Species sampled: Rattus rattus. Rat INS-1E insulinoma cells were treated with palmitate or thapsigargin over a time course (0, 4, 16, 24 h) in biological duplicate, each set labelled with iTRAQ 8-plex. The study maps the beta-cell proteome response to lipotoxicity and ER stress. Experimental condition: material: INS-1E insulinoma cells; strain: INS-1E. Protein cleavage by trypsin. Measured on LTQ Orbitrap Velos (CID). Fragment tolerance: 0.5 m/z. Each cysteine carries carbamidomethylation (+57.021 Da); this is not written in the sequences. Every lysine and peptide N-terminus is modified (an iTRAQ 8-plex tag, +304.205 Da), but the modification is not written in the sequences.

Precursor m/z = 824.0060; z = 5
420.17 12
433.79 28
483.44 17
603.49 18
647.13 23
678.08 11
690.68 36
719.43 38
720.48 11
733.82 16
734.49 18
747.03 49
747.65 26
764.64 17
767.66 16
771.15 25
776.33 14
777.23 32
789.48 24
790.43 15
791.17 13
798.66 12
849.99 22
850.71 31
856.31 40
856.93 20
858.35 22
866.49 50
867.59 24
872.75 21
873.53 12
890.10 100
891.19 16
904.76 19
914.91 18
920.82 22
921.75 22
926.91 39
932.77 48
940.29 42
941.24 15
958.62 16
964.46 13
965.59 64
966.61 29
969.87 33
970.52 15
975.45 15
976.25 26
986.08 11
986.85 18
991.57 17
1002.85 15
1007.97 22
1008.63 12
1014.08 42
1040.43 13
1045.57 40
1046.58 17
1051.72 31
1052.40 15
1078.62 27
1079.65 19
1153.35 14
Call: DANNFVLDEQTQQAPHLM(+15.99)PPPFLVDVDGNPHPSR
Confidence: 0.90
Modifications: oxidation on M18
Elemental formula: C174[13C]7H275N50[15N]O57S
Calculated mass: 4115.0114 Da
Error: -4.3 ppm
Intensity explained: 21%
Bonds covered: 7 of 33
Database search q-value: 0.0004
Order not shown by the fragments: A2-N4, D8-A14, P15-H16, L17-R34
Explained peaks: 965.59 (b6), 866.49 (b5), 747.03 (y20^3), 719.43 (b4), 966.61 (b6+i), 1078.62 (b7), 867.59 (b5+i), 1079.65 (b7+i), 1002.85 (y18^2), 420.17 (b1), 720.48 (b4+i)